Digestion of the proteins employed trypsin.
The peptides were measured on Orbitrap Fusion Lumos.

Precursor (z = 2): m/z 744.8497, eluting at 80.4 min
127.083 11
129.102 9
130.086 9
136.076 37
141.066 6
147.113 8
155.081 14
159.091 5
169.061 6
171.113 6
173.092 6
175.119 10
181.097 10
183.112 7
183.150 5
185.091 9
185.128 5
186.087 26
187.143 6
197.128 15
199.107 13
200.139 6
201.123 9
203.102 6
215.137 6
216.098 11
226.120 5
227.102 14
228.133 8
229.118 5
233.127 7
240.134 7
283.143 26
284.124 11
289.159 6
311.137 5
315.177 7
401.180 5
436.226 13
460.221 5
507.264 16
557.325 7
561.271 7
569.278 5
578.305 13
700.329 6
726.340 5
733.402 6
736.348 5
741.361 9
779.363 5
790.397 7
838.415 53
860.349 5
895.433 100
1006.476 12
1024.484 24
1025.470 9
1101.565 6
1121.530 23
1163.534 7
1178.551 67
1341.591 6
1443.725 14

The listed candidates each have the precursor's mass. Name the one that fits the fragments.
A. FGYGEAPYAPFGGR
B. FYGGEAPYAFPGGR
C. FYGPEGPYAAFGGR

FYGPEGPYAAFGGR, choice C. Matched b and y ions by option: 5 for A, 6 for B and 13 for C.

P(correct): 0.99
Fragment annotation: y9 = 895.433, y12 = 1178.551, y8 = 838.415, Imm-Y = 136.076, a2 = 283.143, y10 = 1024.484, y11 = 1121.530, y5 = 507.264, internal PE = 227.102, internal GP = 155.081, y6 = 578.305, internal PE-28 = 199.107, y4 = 436.226, y10-18 = 1006.476, internal GPE = 284.124, y1 = 175.119, y7 = 741.361, y11^2 = 561.271, y13 = 1341.591, y3 = 289.159, b2 = 311.137